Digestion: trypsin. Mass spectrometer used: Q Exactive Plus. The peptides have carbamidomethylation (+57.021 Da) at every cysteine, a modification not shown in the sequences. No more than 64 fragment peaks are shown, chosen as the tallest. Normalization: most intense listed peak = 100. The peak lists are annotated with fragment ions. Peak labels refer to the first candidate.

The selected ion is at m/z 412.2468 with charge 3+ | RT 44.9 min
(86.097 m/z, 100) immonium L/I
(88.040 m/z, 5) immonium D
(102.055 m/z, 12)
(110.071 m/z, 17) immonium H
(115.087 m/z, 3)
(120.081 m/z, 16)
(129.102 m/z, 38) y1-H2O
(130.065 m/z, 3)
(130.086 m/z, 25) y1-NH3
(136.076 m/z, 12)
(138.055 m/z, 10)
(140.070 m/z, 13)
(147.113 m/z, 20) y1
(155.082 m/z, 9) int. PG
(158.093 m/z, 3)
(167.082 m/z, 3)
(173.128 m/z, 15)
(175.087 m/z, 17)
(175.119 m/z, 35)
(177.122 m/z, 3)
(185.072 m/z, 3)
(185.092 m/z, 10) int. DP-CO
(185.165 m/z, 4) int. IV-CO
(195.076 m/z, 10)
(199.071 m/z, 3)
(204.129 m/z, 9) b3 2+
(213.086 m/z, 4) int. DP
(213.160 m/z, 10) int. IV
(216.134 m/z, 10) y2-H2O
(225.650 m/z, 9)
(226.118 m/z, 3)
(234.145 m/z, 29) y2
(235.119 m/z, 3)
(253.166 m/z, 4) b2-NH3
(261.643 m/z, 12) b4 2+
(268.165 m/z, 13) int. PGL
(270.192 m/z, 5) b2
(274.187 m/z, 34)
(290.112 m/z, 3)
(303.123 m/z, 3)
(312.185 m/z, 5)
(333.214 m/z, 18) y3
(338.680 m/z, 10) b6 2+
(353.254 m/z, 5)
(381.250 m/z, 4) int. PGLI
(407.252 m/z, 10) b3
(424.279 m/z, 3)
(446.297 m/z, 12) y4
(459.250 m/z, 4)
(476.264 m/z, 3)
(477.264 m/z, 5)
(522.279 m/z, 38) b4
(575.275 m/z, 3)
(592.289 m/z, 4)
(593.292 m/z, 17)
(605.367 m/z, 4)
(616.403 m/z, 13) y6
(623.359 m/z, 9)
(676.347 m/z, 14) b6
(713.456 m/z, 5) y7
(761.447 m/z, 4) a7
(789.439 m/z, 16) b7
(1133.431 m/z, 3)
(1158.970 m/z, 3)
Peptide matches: {"LRHDPGLIVSK": "99%"}
Formula: C55H95N17O15
Calculated monoisotopic mass: 1233.7194 Da
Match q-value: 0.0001
From protein: Exported protein 2 (PBANKA_1334300, A0A509AQ65)
Position in protein: 148-158
Observed mass: 1233.719 Da
Order not fixed by the main ion series: L1-R2